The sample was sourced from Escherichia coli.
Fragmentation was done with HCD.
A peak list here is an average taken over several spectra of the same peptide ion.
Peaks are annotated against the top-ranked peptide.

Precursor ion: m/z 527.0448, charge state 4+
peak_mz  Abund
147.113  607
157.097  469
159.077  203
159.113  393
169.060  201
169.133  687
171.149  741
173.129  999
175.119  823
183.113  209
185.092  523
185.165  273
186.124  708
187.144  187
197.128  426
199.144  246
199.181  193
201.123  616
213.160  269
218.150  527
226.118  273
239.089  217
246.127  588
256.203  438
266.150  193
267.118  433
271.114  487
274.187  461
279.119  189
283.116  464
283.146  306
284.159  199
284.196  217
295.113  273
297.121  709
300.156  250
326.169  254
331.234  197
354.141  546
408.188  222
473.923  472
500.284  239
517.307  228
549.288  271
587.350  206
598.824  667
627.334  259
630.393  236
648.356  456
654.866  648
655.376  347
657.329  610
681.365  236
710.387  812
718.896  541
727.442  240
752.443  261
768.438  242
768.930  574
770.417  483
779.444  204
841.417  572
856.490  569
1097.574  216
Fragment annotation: 175.119 = y1 | 186.124 = b2 | 598.824 = y11^2+ | 648.356 = y12^2+ | 549.288 = y10^2+ | 500.284 = y4-NH3 | 630.393 = y5 | 517.307 = y4 | 1097.574 = y10
Plausible peptides: {"KGNARPSVVVADSGHLTQLR": "90%"}
Monoisotopic mass: 2104.1501 Da
Cleavages seen: 7 of 19
Order not shown by the fragments: K1-G2, N3-V8, A11-H15, T17-L19